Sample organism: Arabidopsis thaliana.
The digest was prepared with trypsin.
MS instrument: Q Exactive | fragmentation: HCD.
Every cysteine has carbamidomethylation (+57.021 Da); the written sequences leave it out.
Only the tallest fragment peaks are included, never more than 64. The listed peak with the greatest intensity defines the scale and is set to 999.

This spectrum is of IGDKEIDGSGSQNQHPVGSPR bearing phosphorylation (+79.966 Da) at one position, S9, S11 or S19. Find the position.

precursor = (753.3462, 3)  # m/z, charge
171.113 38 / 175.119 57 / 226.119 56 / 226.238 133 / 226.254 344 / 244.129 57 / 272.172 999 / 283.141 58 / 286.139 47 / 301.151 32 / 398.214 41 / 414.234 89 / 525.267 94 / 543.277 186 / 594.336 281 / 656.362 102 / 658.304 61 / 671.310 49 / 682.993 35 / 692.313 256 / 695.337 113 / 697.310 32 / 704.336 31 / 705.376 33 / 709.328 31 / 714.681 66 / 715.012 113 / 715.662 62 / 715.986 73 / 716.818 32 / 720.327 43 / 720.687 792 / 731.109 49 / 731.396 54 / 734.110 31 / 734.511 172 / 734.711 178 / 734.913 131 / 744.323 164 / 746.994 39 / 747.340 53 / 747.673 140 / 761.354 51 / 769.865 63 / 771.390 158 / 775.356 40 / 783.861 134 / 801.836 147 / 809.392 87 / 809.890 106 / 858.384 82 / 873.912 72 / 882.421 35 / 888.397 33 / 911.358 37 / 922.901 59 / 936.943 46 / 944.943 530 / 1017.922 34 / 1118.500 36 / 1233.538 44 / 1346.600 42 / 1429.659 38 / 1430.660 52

S19 carries the modification: IGDKEIDGSGSQNQHPVGS[+79.9663]PR. When tested against y6 at 692.313, b15^2 at 783.861 and b14 at 1429.659, the placement at S19 holds and the placement at S11 does not. The fragment evidence, y6 at 692.313, b15^2 at 783.861 and b14 at 1429.659, agrees with S19 but not with S9.

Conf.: 0.99
What each peak is: y1 175.119; y2 272.172; y6 692.313; y14^2 744.323; y15^2 801.836; y16^2 858.384; y17^2 922.901; y18^3 658.304; b2 171.113; b3 286.139; b4 414.234; b5 543.277; b6 656.362; b7 771.390; b14 1429.659; b15^2 783.861; y4-H3PO4 398.214; y6-H3PO4 594.336; y7-H3PO4 731.396; y14-H3PO4^2 695.337; y16-H3PO4^2 809.392; y17-H3PO4^2 873.912; b5-H2O 525.267; b19-H3PO4^2 944.943; precursor-H3PO4^3 720.687; precursor-H2O^3 747.340; precursor-NH3^3 747.673; internal DK 244.129; internal GDK 301.151; y16-H3PO4^2+i 809.890; b14+i 1430.660